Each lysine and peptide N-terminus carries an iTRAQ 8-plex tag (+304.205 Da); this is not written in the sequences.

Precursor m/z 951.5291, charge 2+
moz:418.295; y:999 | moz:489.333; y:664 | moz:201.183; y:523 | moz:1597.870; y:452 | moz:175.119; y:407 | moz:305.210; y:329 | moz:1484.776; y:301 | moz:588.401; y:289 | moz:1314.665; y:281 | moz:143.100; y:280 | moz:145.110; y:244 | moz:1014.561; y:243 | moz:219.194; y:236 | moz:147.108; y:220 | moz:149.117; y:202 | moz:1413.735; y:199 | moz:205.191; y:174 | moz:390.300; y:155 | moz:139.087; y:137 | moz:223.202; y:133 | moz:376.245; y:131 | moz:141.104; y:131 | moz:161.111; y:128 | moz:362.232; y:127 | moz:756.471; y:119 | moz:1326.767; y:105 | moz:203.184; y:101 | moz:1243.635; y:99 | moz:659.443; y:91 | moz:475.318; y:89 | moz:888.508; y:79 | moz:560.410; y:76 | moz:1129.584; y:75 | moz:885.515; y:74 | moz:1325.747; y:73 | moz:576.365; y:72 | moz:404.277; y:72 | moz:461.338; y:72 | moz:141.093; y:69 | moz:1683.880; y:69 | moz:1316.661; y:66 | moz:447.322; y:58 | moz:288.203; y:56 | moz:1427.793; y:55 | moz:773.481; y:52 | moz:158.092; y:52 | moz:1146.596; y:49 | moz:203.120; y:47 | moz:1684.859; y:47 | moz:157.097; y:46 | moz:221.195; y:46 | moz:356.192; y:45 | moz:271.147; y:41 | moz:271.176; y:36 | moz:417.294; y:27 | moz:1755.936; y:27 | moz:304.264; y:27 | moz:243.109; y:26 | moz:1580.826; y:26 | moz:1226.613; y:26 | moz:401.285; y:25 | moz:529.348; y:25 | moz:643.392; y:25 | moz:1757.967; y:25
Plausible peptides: {"LAVANDEELNQLLR": "99%"}
Mods: only the fixed ones; Mass error: -4.6 ppm; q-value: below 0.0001; Source protein: Core histone macro-H2A (A0A3Q1GRN5); Position in protein: 83-96; Measured neutral mass: 1901.044 Da; Order not fixed by the main ion series: none
Fragment assignments: 175.119 is y(1); 288.203 is y(2); 401.285 is y(3); 529.348 is y(4); 643.392 is y(5); 756.471 is y(6); 885.515 is y(7); 1014.561 is y(8); 1129.584 is y(9); 1243.635 is y(10); 1314.665 is y(11); 1413.735 is y(12); 1484.776 is y(13); 418.295 is b(1); 489.333 is b(2); 588.401 is b(3); 659.443 is b(4); 773.481 is b(5); 888.508 is b(6); 1146.596 is b(8); 158.092 is y(1)-NH3; 271.176 is y(2)-NH3; 1226.613 is y(10)-NH3; 390.300 is a(1); 461.338 is a(2); 560.410 is a(3); 243.109 is internal NQ; 356.192 is internal LNQ; 305.210 is tag ion

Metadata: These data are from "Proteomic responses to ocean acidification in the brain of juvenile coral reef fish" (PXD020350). Sample source (organism): Acanthochromis polyacanthus. Conditions of this sample: material: whole brain; time: juvenile, 5 weeks old; extract: protein, tryptic peptides, SCX fractionated; mixed channels: control and elevated CO2 (short-term, long-term, inter-generational) for sensitive and tolerant parental phenotypes. The digestion used trypsin. Measured on Q Exactive HF.